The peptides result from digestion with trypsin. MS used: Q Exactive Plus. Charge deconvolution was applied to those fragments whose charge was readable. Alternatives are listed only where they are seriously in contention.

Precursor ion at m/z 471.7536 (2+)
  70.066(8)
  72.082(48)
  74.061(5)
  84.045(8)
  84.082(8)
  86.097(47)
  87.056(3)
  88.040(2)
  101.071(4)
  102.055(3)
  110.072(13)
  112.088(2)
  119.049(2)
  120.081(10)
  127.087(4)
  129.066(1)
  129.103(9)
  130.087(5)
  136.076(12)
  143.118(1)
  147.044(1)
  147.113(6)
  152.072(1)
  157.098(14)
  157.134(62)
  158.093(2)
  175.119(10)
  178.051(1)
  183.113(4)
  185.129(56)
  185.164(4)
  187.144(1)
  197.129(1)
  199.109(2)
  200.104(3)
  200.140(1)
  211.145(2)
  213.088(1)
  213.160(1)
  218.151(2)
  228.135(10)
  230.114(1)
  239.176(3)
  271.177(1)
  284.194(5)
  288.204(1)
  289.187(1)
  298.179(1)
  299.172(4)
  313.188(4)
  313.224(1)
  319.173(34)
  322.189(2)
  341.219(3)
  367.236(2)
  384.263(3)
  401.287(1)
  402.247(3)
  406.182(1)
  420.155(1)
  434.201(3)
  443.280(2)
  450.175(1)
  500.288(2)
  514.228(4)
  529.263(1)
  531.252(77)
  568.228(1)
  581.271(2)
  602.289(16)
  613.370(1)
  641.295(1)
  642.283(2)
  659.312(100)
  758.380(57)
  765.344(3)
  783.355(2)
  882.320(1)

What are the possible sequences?
ALVGAPDGSR
Probability correct: 99%

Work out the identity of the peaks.
70.066 -> imm. P; 72.082 -> imm. V; 86.097 -> imm. L/I; 88.040 -> imm. D; 101.071 -> internal-GA-CO; 112.088 -> imm. R-NH3; 129.066 -> internal-GA; 129.103 -> internal-VG-CO; 157.098 -> internal-VG; 157.134 -> a2; 158.093 -> y1-NH3; 175.119 -> y1; 185.129 -> b2; 185.164 -> internal-LV-CO; 213.088 -> internal-PD; 213.160 -> internal-LV; 228.135 -> internal-VGA; 284.194 -> b3; 313.224 -> a4; 319.173 -> y3; 341.219 -> b4; 434.201 -> y4; 514.228 -> y5-NH3; 531.252 -> y5; 602.289 -> y6; 641.295 -> y7-H2O; 642.283 -> y7-NH3; 659.312 -> y7; 758.380 -> y8

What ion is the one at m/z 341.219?
m/z 341.219 is labelled b4, which refers to the first 4 residues (ALVG), charge 1+.